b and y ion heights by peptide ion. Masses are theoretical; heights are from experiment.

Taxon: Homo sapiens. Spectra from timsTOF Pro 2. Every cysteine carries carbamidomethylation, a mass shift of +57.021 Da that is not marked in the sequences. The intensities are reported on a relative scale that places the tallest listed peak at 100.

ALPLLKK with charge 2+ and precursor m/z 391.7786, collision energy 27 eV
275.208	31	y2
388.292	50	y3
501.376	17	y4
598.429	100	y5
711.513	28	y6

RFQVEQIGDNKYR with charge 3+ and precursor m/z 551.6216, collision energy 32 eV
304.177	52	b2
338.182	40	y2
376.688	39	y6++
394.706	43	b6++
432.235	45	b3
433.230	35	y7++
497.259	33	y8++
531.304	19	b4
580.320	43	y4
658.341	41	b11++
660.346	48	b5
695.347	36	y5
752.369	100	y6
788.405	74	b6
865.453	51	y7
901.489	26	b7
993.511	37	y8
1073.537	23	b9
1122.554	34	y9

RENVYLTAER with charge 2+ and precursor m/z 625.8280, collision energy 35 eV
589.330	64	y5
662.326	33	b5
752.394	79	y6
775.410	34	b6
876.457	56	b7
947.495	100	b8
965.505	12	y8
1076.537	27	b9
1094.548	9	y9

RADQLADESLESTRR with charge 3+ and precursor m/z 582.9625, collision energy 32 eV
260.154	79	y4++
343.172	47	b3
424.733	80	y7++
450.215	97	b8++
471.231	53	b4
489.254	65	y8++
519.300	63	y4
546.768	73	y9++
584.315	64	b5
638.828	82	y11++
648.342	61	y5
655.352	59	b6
702.857	100	y12++
761.426	79	y6
770.379	92	b7
786.884	62	b14++
795.890	66	y14++
848.458	40	y7
899.422	20	b8
977.501	25	y8
986.454	60	b9
1099.538	73	b10
1163.565	37	y10
1276.649	16	y11

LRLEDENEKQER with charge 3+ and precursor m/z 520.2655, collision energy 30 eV
304.162	38	y2
383.277	9	b3
402.204	51	y6++
432.220	65	y3
466.725	100	y7++
512.319	43	b4
560.315	61	y4
588.760	58	y9++
627.346	45	b5
645.302	47	y10++
689.358	38	y5
692.839	49	b11++
756.389	99	b6
803.401	65	y6
870.432	46	b7
999.474	72	b8

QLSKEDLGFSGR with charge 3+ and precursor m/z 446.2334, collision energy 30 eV
232.140	27	y2
319.172	81	y3
466.241	47	y4
504.759	36	y9++
523.262	100	y5
548.275	19	y10++
553.280	18	b10++
636.346	47	y6
701.346	24	b6
751.373	28	y7
880.416	55	y8
1008.511	16	y9
1095.543	14	y10

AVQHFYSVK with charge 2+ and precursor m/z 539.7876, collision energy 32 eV
246.181	60	y2
299.171	13	b3
333.213	34	y3
436.230	36	b4
496.277	82	y4
583.299	49	b5
643.345	32	y5
746.362	27	b6
780.404	59	y6
833.394	58	b7
908.462	100	y7
932.462	54	b8
1007.531	28	y8

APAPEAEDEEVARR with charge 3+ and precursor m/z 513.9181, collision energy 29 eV
402.257	41	y3
501.326	33	y4
537.762	48	y9++
602.284	80	y10++
630.368	45	y5
650.810	100	y11++
686.329	51	y12++
734.855	33	y13++
759.411	17	y6
781.336	21	b8
1003.480	25	y8
1074.517	8	y9
1203.560	20	y10

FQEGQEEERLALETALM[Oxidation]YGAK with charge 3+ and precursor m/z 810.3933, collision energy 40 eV
567.247	83	b9++
623.789	100	b10++
648.847	83	y12++
659.307	70	b11++
780.370	36	b13++
870.439	50	y8
999.482	30	y9
1112.566	27	y10
1133.486	42	b9
1183.603	69	y11
1317.607	58	b11

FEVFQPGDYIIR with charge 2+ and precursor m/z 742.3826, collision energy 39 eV
277.118	45	b2
288.203	14	y2
376.187	35	b3
401.287	21	y3
523.255	23	b4
564.350	18	y4
651.314	19	b5
679.377	20	y5
736.399	8	y6
833.452	100	y7
920.415	5	b8
961.510	26	y8
1108.579	40	y9
1207.647	7	y10
1336.690	15	y11

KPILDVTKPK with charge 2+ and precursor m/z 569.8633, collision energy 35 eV
244.166	52	y2
372.261	71	y3
473.308	34	y4
567.350	59	b5
572.377	86	y5
666.419	88	b6
687.404	44	y6
767.466	85	b7
800.488	49	y7
895.561	69	b8
913.572	52	y8
992.614	38	b9
1010.624	100	y9

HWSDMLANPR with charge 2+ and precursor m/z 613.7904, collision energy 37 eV
324.146	84	b2
386.215	22	y3
411.178	4	b3
457.252	33	y4
526.204	4	b4
570.336	32	y5
657.245	14	b5
701.376	40	y6
770.329	27	b6
816.403	46	y7
841.366	18	b7
903.435	100	y8
955.409	38	b8
1089.515	39	y9

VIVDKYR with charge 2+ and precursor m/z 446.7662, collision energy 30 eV
338.182	32	y2
427.255	17	b4
466.277	30	y3
581.304	96	y4
680.373	100	y5
793.457	12	y6

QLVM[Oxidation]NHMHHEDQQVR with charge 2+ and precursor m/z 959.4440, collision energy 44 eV
530.305	66	y4
739.356	59	b6
1048.492	100	y8
1179.532	90	y9
1577.670	13	y12